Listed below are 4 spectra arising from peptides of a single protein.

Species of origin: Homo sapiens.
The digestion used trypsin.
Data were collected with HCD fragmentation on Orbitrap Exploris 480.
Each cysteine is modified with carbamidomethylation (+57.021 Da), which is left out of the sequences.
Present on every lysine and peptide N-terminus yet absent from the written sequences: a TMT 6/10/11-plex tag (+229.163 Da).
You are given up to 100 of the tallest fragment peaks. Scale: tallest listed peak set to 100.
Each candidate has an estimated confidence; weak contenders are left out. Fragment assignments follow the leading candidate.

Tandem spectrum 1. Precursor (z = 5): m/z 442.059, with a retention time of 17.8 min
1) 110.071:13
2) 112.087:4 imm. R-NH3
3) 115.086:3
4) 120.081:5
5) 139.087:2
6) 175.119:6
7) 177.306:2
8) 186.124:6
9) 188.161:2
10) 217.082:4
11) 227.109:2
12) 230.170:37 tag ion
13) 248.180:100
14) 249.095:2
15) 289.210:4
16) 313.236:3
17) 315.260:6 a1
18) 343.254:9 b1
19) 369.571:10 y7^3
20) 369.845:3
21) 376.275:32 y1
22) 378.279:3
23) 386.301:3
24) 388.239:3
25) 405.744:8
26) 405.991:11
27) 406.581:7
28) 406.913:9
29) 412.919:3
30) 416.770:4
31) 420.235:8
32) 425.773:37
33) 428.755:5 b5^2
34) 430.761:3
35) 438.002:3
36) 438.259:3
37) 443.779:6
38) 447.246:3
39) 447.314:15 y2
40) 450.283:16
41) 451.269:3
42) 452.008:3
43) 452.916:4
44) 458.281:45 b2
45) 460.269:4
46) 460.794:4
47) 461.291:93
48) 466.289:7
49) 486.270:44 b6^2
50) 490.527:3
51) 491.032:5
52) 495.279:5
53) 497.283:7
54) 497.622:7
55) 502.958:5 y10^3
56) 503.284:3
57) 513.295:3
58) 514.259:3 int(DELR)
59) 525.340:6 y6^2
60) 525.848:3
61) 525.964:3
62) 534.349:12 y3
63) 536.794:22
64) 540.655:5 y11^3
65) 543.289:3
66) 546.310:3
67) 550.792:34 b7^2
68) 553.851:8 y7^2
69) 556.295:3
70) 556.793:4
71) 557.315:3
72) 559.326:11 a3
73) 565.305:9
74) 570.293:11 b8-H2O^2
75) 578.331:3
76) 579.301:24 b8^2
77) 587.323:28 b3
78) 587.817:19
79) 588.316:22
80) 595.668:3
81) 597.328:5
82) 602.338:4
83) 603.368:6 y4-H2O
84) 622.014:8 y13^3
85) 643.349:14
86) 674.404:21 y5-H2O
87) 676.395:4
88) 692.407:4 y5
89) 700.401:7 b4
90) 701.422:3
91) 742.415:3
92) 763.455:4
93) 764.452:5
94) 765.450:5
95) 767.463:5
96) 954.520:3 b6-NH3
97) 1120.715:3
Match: LDELRDEGKASSAK (0.99)

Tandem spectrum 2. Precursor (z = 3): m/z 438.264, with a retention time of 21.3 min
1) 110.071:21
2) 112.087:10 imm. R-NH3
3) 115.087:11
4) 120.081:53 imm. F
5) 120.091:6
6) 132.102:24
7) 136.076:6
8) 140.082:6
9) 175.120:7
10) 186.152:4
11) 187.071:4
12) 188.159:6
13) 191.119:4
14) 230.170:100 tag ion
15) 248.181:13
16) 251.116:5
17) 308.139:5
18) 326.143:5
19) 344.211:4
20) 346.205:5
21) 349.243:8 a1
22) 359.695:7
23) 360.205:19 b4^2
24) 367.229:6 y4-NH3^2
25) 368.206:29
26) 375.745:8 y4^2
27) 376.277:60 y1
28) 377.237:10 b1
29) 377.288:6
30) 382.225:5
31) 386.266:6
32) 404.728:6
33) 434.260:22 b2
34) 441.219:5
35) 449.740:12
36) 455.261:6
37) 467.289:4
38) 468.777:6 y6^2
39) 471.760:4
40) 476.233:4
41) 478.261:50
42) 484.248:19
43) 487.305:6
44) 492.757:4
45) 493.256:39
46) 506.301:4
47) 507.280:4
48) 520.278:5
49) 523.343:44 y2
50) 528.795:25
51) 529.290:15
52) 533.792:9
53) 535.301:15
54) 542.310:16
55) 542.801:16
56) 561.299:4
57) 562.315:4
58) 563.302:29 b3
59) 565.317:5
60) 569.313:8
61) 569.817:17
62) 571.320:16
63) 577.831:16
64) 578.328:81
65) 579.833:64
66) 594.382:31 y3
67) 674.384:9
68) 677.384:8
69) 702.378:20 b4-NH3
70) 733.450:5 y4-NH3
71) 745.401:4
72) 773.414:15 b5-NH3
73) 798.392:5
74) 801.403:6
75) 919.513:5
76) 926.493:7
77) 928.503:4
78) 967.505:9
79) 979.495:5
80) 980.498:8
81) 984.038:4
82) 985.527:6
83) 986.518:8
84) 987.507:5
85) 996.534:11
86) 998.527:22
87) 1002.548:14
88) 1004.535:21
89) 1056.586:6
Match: FGERAFK (0.98)

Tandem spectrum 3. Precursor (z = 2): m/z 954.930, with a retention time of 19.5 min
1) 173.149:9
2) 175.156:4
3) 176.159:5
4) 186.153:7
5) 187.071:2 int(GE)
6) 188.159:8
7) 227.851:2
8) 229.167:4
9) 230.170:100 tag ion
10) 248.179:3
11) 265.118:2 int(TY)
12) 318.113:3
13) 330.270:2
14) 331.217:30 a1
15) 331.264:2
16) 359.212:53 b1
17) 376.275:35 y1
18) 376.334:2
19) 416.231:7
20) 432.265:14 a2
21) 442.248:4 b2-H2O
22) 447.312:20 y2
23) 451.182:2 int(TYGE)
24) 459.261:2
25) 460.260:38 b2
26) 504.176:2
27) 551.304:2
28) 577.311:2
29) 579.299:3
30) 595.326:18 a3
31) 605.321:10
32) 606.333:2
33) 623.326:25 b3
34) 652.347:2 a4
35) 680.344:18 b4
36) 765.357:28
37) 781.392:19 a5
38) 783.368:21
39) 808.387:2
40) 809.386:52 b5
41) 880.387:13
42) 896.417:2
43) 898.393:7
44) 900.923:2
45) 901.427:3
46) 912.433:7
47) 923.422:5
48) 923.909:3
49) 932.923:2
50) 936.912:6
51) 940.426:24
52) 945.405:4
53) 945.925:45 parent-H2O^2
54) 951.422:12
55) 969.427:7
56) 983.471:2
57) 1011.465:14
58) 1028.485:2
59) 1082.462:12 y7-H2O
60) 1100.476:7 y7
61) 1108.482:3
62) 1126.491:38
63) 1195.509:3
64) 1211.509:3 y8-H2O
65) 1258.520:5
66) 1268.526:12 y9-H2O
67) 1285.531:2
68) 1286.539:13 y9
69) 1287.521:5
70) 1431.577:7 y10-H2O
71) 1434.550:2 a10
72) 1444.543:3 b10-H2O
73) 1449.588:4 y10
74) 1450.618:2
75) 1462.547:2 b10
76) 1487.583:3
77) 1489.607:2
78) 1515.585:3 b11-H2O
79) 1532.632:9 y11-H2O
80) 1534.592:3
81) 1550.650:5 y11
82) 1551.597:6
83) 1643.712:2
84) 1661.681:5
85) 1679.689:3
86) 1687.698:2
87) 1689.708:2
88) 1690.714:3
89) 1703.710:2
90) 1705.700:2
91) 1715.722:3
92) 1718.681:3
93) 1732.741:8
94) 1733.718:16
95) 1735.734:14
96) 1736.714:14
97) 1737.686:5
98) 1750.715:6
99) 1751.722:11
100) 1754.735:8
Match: ETYGEM(+15.99)ADCCAK (0.99)

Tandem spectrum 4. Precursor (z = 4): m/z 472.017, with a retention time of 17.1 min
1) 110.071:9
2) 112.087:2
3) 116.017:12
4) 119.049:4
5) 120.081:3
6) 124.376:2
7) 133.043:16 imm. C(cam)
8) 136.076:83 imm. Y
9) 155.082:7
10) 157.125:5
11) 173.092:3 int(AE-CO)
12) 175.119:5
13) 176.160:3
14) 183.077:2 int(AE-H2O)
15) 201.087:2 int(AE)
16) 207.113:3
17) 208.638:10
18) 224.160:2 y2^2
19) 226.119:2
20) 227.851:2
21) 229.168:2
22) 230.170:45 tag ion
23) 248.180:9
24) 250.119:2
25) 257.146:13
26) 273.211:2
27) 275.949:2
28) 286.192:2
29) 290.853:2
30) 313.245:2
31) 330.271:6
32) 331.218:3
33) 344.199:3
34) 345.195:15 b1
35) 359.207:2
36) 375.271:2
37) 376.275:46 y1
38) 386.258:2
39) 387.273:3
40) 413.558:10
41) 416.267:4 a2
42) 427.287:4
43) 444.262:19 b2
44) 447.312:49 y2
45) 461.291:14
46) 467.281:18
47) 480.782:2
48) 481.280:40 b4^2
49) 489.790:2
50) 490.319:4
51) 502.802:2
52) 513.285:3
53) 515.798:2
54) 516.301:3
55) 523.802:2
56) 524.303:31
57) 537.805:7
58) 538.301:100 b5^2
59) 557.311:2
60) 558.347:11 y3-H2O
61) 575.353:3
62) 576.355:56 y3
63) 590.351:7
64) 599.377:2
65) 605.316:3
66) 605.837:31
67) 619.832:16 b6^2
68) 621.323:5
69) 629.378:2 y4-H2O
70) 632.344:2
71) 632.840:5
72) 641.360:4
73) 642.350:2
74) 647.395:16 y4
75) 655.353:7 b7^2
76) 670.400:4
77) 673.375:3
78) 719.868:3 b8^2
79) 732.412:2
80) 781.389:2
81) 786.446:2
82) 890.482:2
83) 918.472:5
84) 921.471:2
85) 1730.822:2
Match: DVCKNYAEAK (0.99)

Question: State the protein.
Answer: Albumin (ALB, P02768).

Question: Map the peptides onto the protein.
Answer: ETYGEMADCCAK (106-117), LDELRDEGKASSAK (206-219), FGERAFK (230-236), DVCKNYAEAK (338-347).

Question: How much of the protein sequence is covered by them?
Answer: 43 of 609 residues (7%).